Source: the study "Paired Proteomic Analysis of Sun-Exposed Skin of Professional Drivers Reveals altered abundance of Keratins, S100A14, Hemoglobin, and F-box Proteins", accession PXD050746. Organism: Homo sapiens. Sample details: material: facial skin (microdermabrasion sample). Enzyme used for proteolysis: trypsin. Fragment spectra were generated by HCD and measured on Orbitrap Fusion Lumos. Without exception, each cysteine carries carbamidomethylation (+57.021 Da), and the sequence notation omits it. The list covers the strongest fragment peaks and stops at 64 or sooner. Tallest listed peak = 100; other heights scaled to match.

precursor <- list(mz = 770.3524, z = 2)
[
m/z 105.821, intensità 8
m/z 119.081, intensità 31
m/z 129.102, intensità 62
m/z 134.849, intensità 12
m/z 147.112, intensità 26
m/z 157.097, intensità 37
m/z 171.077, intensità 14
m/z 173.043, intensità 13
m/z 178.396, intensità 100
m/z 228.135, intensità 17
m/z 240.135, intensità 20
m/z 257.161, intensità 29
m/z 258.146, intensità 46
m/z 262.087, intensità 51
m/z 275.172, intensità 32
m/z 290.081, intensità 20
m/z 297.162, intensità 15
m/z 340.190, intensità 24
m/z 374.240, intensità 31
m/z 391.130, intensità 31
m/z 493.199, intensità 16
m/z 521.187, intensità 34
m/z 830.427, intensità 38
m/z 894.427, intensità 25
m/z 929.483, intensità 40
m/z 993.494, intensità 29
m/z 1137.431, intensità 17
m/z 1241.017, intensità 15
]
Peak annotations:
  147.11 y1
  275.17 y2
  374.24 y3
  894.43 y7
  993.49 y8
  157.10 b2
  258.15 b3
  257.16 y2-H2O
  830.43 y7-CH4SO
  929.48 y8-CH4SO
  240.14 b3-H2O
  129.10 a2
  391.13 internal TCE
  521.19 internal VCM[Oxidation]N
First choice: GVTCEVCM[Oxidation]NVVQK
Assignment confidence: 99%
Chemical formula: C61H106N18O22S3
Share of listed intensity explained: 58%
Cleavages seen: 7 of 12
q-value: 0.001
Protein match: Proactivator polypeptide-like 1 (PSAPL1, Q6NUJ1)
Position in protein: 291-303
Observed mass: 1538.690 Da
Specificity: one end was not made by the enzyme
Order not fixed by the main ion series: G1-V2, C4-E5, C7-V10